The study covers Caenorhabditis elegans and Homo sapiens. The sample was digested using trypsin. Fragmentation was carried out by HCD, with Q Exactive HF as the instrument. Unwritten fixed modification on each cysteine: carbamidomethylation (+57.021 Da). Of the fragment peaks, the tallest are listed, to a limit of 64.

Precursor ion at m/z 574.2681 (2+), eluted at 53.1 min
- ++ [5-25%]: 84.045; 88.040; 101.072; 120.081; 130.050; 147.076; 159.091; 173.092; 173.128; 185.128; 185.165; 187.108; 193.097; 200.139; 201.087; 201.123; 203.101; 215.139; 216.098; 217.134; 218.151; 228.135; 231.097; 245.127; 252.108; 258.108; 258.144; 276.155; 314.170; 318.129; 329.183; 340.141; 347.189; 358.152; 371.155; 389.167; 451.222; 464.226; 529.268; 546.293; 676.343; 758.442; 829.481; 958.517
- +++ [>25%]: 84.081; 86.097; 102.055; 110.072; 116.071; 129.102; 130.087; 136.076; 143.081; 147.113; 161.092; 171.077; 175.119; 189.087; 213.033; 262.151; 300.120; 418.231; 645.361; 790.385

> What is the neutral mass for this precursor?
Applying (m/z − 1.00728) × 2 yields 1146.522 Da.

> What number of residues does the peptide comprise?
9 residues long.

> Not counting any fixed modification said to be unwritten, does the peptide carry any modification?
Modifications to report: none.

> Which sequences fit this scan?
GYHNLWDSR [0.99]

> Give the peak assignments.
Imm-L/I: 86.097
Imm-D: 88.040
Imm-H: 110.072
Imm-Y: 136.076
Imm-W: 159.091
y1: 175.119
a2: 193.097
y2-17: 245.127
y2: 262.151
b3-18: 340.141
b3: 358.152
y7^2: 464.226
y5: 676.343
y6: 790.385

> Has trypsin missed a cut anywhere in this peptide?
None present.

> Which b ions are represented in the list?
b3.

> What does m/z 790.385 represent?
The ion at m/z 790.385 is y6, corresponding to the last 6 residues (NLWDSR), charge 1+.